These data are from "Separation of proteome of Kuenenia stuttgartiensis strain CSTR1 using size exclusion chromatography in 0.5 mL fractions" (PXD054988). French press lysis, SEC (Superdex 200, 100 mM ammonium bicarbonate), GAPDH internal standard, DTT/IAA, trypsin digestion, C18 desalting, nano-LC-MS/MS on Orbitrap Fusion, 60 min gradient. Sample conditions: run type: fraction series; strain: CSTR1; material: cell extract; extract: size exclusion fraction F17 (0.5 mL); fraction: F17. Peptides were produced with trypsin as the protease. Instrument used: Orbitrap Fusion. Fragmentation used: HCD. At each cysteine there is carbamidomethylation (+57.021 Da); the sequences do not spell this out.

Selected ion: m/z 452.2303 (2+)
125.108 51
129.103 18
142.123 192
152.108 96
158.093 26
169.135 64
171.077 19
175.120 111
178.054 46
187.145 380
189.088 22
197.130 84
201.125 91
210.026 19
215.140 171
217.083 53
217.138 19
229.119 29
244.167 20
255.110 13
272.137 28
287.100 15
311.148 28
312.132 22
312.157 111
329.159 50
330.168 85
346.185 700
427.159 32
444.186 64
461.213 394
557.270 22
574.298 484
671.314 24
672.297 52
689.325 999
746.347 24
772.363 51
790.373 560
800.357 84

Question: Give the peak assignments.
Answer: y1 175.120; y5 574.298; y6 689.325; y7 790.373; b2 215.140; b3 330.168; y1-17 158.093; y2-17 272.137; y5-17 557.270; y6-18 671.314; y6-17 672.297; y7-18 772.363; b2-18 197.130; b3-18 312.157; a2 187.145; int. TD-28 189.088; int. TD 217.083

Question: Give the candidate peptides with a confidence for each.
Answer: ITDVGENR (prob. 0.90); or ITDVEGNR (prob. 0.05)
These differ by one swap of neighbours.